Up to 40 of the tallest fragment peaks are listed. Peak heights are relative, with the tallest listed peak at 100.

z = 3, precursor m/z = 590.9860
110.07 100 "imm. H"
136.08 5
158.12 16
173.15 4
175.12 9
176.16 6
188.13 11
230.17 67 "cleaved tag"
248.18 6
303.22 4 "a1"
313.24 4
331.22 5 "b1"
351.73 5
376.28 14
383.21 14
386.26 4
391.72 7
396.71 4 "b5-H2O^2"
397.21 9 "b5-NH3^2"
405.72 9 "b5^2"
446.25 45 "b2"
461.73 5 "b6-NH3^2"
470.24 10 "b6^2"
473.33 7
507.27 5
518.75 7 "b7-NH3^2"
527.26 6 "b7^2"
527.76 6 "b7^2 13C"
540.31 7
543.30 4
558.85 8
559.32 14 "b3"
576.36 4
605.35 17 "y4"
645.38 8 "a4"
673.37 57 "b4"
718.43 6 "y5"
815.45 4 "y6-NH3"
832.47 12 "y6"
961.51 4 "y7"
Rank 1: (tmt)-TDLNHENLK(tmt)GGD 99%
Modified residues: a TMT 6/10/11-plex tag on the N-terminus and a TMT 6/10/11-plex tag on K9 | Molecular formula: C69[13C]8H125N19[15N]2O26 | Bonds covered: 8 of 11 | Source protein: Creatine kinase M-type (Ckm, P07310) | Organism: Mus musculus | Precursor neutral mass: 1769.936 Da | Peptide ends: one end was not made by the enzyme | Stretches of unproven order: K9-D12

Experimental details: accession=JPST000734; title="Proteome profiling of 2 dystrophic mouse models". Origin (species): Mus musculus. Conditions of this sample: strain: C57BL/6 background; material: tibialis anterior muscle; health: mixed: healthy and Duchenne muscular dystrophy models; time: 80 weeks of age; multiplexed genotypes: wild type, mdx, mdx52 (3 mice each); fraction: IEF fraction 56. Digestion was done with trypsin. Instrument: Q Exactive, HCD.